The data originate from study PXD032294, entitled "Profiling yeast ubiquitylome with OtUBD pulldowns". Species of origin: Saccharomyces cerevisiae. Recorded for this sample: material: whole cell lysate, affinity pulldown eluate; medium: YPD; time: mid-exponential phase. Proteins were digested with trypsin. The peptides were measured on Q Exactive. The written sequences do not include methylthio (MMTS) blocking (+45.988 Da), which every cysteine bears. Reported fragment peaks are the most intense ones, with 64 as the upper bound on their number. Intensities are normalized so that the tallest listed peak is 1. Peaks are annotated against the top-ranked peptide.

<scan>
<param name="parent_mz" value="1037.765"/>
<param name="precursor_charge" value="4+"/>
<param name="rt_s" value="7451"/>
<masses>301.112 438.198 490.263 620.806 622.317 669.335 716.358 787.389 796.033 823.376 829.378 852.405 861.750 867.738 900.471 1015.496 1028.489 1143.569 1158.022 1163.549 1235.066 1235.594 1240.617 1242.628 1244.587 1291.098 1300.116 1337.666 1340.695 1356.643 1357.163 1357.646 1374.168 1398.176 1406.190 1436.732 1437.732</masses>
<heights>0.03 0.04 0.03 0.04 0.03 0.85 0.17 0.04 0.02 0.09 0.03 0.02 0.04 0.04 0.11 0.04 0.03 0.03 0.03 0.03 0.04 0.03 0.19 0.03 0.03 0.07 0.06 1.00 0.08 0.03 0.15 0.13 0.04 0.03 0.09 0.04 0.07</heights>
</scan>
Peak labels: y4 at 490.263; y6 +PE at 716.358; y7 +A at 787.389; y8 +L at 900.471; y9 +D at 1015.496; y10 +Q at 1143.569; y11 +P at 1240.617; y11 2+ at 620.806; y12 +P at 1337.666; y12 2+ at 669.335; y13 +V at 1436.732; b3 +NGE at 301.112; b24 3+ at 829.378; b25 2+ +L at 1300.116; b26 2+ +I at 1356.643; b27 2+ +V at 1406.190; b24-NH3 2+ at 1235.066; b25-H2O 2+ at 1291.098; internal PPQD at 438.198; internal PPQDLA at 622.317; y13 isotope at 1437.732
Interpretation: NGELVM[+15.9949]HVVSEHVENAGVHSGDATLIVPPQDLAPETVDR - 0.90
Molecular formula: C177H283N51O62S; Calculated monoisotopic mass: 4147.0280 Da; Backbone bonds with an ion: 12 of 38; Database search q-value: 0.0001; Taxon: Saccharomyces cerevisiae; Residues the ladder does not order: N1-E3, L4-T24, P34-E35, T36-R39